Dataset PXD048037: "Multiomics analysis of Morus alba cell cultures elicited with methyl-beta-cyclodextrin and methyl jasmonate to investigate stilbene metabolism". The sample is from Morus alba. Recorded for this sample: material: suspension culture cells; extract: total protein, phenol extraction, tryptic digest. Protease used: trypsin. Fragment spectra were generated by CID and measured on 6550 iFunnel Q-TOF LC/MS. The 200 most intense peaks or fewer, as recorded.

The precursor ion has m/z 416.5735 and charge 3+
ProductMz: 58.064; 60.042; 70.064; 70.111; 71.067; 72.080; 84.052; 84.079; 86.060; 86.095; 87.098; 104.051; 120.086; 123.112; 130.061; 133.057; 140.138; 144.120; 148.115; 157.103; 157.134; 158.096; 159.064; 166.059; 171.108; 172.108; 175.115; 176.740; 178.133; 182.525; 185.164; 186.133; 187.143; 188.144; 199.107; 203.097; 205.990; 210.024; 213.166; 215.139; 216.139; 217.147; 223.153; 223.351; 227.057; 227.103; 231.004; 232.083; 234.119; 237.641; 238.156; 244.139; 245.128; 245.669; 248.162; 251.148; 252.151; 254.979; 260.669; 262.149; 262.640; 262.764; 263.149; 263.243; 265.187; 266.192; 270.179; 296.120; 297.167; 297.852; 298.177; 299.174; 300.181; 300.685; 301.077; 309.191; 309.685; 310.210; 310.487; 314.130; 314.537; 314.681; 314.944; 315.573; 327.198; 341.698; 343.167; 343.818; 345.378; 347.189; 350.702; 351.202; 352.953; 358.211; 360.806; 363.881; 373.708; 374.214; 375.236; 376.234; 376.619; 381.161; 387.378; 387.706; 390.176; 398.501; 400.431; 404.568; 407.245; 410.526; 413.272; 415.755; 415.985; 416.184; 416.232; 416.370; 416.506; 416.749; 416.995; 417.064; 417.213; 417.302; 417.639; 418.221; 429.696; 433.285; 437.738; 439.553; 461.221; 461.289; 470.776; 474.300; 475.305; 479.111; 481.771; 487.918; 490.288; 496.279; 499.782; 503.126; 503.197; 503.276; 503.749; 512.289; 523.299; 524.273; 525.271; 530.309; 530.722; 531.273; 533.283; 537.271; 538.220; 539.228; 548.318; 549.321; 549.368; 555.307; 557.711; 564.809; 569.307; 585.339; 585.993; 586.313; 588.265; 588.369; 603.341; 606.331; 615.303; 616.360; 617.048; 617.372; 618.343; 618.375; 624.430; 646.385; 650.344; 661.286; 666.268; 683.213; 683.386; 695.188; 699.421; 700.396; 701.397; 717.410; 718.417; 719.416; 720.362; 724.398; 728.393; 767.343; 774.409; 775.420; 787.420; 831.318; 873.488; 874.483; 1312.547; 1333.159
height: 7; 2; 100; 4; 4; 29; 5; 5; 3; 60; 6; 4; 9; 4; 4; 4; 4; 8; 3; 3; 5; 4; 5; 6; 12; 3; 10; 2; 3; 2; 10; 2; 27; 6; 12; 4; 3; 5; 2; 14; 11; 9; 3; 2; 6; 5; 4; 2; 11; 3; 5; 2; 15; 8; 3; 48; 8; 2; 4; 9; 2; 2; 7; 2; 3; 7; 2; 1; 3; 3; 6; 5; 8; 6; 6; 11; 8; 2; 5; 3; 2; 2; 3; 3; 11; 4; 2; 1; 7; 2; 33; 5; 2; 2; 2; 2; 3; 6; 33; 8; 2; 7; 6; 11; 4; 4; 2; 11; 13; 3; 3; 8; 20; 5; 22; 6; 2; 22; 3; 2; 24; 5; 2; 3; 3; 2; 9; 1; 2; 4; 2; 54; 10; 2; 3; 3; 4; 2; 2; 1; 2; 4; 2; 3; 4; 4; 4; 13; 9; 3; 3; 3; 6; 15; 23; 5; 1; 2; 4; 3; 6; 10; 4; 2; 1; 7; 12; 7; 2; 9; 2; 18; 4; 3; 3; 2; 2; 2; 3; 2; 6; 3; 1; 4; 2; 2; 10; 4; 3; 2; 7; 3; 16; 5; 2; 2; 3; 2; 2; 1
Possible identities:
- LHPLSPEVISR 99%
Molecular formula: C56H94N16O16
Mass error: -3.8 ppm
Matched intensity: 41%
Cleavages seen: 8 of 10
Protein match: protein-synthesizing GTPase (L484_027155, W9SQ95)
Protein positions: 19-29
What each peak is: imm(P) = 70.064, imm(L/I) = 86.095, y4+ = 474.300, b2+ = 251.148, y3+ = 375.236, y6++ = 350.702, imm(V) = 72.080, b5+ = 548.318, b7+ = 774.409, y2-NH3+ = 245.128, b5-H2O+ = 530.309, y5+ = 603.341, internal PE-CO = 199.107, b7++ = 387.706, y5-H2O+ = 585.339, y4+ M+1 = 475.305, y1+ = 175.115, y2+ = 262.149, b2+ M+1 = 252.151, imm(L/I) M+1 = 87.098, internal PLS = 298.177, b5+ M+1 = 549.321, y6++ M+1 = 351.202, internal PE = 227.103, y6-H2O++ = 341.698, y6+ = 700.396, b4+ = 461.289, y9-H2O++ = 490.288, imm(P) M+1 = 71.067, b8+ = 873.488, a2+ = 223.153, y7+ = 787.420, y2-H2O+ = 244.139, y6+ M+1 = 701.397, y5-NH3+ = 586.313, y3-NH3+ = 358.211